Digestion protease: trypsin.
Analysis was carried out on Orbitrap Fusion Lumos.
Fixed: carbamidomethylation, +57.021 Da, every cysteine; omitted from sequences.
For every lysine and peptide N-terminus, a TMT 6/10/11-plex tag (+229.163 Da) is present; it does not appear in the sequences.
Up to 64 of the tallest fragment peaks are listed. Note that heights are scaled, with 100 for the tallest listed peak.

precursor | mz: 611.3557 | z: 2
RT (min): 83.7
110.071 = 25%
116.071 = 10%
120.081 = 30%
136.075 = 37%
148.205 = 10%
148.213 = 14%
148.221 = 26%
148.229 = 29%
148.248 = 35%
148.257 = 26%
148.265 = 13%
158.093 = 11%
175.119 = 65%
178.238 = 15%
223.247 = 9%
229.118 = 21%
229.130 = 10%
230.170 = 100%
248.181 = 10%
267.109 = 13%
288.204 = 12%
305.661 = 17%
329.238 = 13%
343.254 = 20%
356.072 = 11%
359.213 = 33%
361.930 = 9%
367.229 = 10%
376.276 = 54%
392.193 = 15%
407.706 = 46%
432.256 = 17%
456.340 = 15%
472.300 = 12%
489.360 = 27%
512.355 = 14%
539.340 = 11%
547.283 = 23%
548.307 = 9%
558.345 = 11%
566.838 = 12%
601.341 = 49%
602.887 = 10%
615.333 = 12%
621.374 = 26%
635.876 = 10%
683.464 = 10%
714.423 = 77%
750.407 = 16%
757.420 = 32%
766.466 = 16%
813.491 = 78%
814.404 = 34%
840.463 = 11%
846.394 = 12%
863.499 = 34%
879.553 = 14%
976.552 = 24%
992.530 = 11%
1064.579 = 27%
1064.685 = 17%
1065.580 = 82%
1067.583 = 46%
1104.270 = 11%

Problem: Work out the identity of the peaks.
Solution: 175.119 [y1 +R]; 621.374 [y5]; 750.407 [y6 +E]; 863.499 [y7 +L]; 432.256 [y7(2+)]; 359.213 [b1 +E]; 472.300 [b2 +L]; 601.341 [b3 +E]; 714.423 [b4 +L]; 813.491 [b5 +V]; 976.552 [b6 +Y]; 158.093 [y1-NH3]; 229.130 [y2-NH3]; 392.193 [y3-NH3]; 136.075 [immonium Y]; 230.170 [whole tag]

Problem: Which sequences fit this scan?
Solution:
1) ELELVYAR - 99%

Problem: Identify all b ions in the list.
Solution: b1, b2, b3, b4, b5 and b6.

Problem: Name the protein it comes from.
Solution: Major vault protein (MVP, A0ABI7ZBV4), residues 767 to 774 (other genes whose proteins hold it: 1).

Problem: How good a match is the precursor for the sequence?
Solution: From the calculated m/z, 611.3557, an error of +0.1 ppm follows.